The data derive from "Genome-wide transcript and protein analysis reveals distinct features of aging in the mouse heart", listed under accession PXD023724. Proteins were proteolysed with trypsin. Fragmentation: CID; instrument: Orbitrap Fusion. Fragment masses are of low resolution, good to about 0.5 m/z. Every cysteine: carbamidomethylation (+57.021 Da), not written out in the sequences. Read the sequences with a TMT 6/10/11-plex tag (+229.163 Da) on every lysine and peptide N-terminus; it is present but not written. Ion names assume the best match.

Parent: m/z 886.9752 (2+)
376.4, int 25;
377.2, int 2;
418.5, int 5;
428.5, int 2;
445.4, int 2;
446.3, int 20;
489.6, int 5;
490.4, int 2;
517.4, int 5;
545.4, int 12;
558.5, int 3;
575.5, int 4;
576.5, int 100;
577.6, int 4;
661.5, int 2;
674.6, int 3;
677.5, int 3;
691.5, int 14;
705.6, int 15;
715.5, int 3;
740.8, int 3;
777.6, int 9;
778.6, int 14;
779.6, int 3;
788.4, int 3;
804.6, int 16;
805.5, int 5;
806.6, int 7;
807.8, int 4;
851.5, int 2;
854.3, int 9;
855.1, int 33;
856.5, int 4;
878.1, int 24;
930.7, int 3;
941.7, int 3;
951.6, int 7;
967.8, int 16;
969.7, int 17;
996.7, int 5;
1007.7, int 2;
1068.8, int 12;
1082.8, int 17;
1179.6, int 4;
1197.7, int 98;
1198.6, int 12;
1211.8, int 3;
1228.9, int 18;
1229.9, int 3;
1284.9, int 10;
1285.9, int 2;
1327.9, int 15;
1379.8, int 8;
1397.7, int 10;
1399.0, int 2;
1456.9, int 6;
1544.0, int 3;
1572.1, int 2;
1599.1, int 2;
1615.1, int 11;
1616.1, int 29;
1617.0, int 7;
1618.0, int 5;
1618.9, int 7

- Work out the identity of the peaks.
  576.5 is y3; 1197.7 is b8; 376.4 is y1; 878.1 is prec-H2O 2+; 446.3 is b2; 1228.9 is y8; 1082.8 is b7; 969.7 is b6; 804.6 is y5; 967.8 is y6; 705.6 is b4; 1327.9 is y9; 778.6 is a5; 691.5 is y4; 1198.6 is b8 isotope; 545.4 is b3; 1068.8 is y7; 1284.9 is b9; 1397.7 is b10; 1379.8 is b10-H2O; 951.6 is b6-H2O; 806.6 is b5; 1456.9 is y10; 418.5 is a2; 489.6 is y2; 517.4 is a3; 805.5 is y5 isotope; 577.6 is y3 isotope; 807.8 is b5 isotope; 1179.6 is b8-H2O; 941.7 is a6; 677.5 is a4; 788.4 is b5-H2O; 1229.9 is y8 isotope; 558.5 is y3-H2O; 1211.8 is y8-NH3; 674.6 is y4-NH3; 377.2 is y1 isotope; 428.5 is b2-H2O; 1285.9 is b9 isotope

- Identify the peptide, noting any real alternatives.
  SEVCTYLDSLK
Reliability: 0.99